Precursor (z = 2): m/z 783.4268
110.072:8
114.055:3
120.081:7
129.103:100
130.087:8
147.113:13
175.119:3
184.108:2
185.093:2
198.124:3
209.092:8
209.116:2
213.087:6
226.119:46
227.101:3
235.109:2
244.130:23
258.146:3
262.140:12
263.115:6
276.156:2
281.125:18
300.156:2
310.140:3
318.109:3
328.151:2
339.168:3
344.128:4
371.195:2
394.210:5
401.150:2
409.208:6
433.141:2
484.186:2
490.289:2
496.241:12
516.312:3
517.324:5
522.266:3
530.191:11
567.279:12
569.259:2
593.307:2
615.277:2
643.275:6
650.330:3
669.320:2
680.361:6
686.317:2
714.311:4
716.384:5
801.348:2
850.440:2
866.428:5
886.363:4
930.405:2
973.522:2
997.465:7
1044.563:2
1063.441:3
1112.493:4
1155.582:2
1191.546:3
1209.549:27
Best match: [Acetyl]-THLQAGLSPETLEK
Conf.: 80%
Next best: [Acetyl]-THLQAGLSPETIEK, probability 10%
I/L variants: identical fragment masses.
Peak identities (top candidate): {"110.072": "immonium H", "129.103": "y1-H2O", "130.087": "y1-NH3", "147.113": "y1", "258.146": "y2-H2O", "263.115": "b2-H2O", "276.156": "y2", "281.125": "b2", "394.210": "b3", "490.289": "y4", "522.266": "b4", "593.307": "b5", "650.330": "b6", "716.384": "y6", "850.440": "b8", "973.522": "y9", "1044.563": "y10", "1155.582": "y11-NH3"}

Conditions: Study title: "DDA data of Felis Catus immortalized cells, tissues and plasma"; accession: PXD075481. The material is from Felis catus. Experimental condition: material: brain tissue; health: healthy. Enzymatic digestion was performed using trypsin. The measurements used Q Exactive HF as the mass spectrometer and HCD for fragmentation.